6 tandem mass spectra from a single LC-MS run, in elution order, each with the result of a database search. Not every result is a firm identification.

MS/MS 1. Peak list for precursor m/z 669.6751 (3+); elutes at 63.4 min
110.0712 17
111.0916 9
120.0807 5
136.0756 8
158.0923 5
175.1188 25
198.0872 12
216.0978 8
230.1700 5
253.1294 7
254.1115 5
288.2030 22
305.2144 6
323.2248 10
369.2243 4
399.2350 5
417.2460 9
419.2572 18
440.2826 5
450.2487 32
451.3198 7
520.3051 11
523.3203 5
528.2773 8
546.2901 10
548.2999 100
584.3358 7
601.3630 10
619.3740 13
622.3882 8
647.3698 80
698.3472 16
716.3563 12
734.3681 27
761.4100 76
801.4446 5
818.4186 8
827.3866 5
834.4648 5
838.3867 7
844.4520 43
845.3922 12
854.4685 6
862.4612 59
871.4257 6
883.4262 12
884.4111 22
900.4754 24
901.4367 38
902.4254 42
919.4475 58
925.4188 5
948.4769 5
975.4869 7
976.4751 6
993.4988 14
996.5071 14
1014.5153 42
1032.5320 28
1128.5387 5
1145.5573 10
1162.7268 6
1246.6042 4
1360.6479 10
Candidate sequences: unidentified

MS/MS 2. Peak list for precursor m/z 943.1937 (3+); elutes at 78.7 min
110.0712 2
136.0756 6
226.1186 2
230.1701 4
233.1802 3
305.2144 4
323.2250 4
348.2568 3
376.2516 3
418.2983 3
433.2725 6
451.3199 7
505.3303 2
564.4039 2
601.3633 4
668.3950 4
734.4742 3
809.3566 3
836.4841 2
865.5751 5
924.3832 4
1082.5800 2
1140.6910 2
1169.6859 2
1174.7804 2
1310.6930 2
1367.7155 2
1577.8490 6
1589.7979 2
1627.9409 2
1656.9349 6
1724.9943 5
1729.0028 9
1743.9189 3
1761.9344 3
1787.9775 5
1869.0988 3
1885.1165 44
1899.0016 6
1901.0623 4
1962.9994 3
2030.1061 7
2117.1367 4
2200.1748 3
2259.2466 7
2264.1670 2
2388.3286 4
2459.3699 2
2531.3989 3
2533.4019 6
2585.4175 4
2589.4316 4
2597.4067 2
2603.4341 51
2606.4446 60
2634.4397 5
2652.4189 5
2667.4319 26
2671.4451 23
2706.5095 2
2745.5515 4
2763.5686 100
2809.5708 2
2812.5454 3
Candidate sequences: no reliable match

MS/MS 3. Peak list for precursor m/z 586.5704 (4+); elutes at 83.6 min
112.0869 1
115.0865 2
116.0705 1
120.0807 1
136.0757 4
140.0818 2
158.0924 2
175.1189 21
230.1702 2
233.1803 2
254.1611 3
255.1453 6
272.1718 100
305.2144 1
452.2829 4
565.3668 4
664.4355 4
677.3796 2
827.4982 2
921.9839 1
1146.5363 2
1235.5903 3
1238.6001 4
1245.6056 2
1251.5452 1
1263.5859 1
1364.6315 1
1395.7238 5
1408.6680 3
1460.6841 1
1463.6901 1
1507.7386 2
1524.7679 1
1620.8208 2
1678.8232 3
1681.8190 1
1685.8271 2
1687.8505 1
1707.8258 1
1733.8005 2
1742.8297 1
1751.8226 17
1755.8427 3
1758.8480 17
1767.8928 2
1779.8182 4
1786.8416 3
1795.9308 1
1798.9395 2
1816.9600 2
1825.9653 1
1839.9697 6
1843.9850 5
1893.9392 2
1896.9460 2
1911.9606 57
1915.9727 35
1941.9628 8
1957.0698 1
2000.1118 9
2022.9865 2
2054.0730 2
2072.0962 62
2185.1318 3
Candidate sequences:
#1 (+304.21)-FLVYVANFDEK(+304.21)DPR + a sodium ion in place of a proton (+21.982 Da) (site open) | 0.90
Fragment annotation: y2 at 272.1718; b12 at 2072.0962; y1 at 175.1189; y2-NH3 at 255.1453; b9 at 1395.7238; b3 at 664.4355; b1 at 452.2829; b2 at 565.3668; imm Y at 136.0757; y2-H2O at 254.1611; int(EK(+304.21)D) at 677.3796; b4 at 827.4982; y1-NH3 at 158.0924; b10-NH3 at 1507.7386; b12-H2O at 2054.0730; imm R-NH3 at 112.0869; b11 at 1957.0698; b10 at 1524.7679; tag ion at 305.2144; imm F at 120.0807

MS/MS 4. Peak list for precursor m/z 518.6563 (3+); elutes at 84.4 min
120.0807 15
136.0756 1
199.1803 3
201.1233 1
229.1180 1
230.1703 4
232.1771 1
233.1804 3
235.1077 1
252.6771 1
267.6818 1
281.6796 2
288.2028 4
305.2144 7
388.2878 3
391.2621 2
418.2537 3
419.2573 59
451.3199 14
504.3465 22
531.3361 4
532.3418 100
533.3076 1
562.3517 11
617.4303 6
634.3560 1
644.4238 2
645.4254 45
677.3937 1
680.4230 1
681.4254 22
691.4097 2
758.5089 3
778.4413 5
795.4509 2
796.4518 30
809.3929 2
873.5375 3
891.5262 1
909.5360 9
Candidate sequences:
#1 (+304.21)-NILIDFT(-18.01)K(+304.21) | 0.90
Chemical formula: C61[13C]14H122N12[15N]4O18 | Monoisotopic mass: 1552.9474 Da
Fragment annotation: b2 at 532.3418; b1 at 419.2573; b3 at 645.4254; y4 at 796.4518; a2 at 504.3465; y3 at 681.4254; imm F at 120.0807; y1 at 451.3199; y5 at 909.5360; tag ion at 305.2144; a3 at 617.4303; y4-H2O at 778.4413; b5 at 873.5375; b4 at 758.5089; a1 at 391.2621; y5-H2O at 891.5262; int(ID-CO) at 201.1233; y2^2 at 267.6818; int(ID) at 229.1180

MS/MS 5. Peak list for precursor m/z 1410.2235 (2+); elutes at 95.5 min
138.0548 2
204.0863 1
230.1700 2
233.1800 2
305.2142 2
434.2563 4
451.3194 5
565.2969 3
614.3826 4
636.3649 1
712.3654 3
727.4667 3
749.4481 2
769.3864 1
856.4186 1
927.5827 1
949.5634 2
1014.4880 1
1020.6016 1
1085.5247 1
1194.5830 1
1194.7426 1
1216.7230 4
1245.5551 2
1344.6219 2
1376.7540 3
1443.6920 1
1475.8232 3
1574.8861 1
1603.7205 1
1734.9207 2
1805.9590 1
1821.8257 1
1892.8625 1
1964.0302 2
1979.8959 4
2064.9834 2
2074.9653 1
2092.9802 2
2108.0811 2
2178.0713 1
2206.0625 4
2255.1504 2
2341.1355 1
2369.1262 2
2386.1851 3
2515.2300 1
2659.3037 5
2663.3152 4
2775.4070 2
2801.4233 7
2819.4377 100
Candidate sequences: not identified

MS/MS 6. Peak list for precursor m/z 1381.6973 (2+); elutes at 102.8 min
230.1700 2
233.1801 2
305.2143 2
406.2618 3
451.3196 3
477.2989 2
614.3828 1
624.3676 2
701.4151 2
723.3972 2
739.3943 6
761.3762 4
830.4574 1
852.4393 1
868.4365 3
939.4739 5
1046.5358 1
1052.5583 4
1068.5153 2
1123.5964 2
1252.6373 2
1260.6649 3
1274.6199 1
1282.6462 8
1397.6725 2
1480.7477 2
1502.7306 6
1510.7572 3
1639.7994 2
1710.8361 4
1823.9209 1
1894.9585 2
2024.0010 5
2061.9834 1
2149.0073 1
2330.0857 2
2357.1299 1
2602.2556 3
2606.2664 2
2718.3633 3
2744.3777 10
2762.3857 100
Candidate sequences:
#1 (+304.21)-TAFDEAIAELDTLSEESYK(+304.21) plus a sodium ion in place of a proton (+21.982 Da), site not determined | 0.90
Fragment annotation: parent at 2762.3857; b11 at 1502.7306; b4 at 739.3943; y15 at 2024.0010; b6 at 939.4739; y12 at 1710.8361; b7 at 1052.5583; b5 at 868.4365; y1 at 451.3196; y8 at 1260.6649; b1 at 406.2618; y10 at 1510.7572; y3 at 701.4151; y9 at 1397.6725; y14 at 1894.9585; b2 at 477.2989; b9 at 1252.6373; y11 at 1639.7994; tag ion at 305.2143; b8 at 1123.5964; b3 at 624.3676; y13 at 1823.9209; y2 at 614.3828; y18 at 2357.1299; y4 at 830.4574; b16 at 2061.9834; y6 at 1046.5358; b17 at 2149.0073

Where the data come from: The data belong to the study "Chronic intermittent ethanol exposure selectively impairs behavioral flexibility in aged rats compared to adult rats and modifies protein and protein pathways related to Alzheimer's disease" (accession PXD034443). Species: Rattus norvegicus. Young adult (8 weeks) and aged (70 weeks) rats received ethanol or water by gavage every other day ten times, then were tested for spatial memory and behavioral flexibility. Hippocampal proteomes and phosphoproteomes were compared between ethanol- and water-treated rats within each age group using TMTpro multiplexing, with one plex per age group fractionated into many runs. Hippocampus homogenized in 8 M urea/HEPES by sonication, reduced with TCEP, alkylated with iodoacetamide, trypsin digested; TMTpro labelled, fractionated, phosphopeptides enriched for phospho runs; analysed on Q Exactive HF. Protein digestion was performed with trypsin. Run on Q Exactive HF.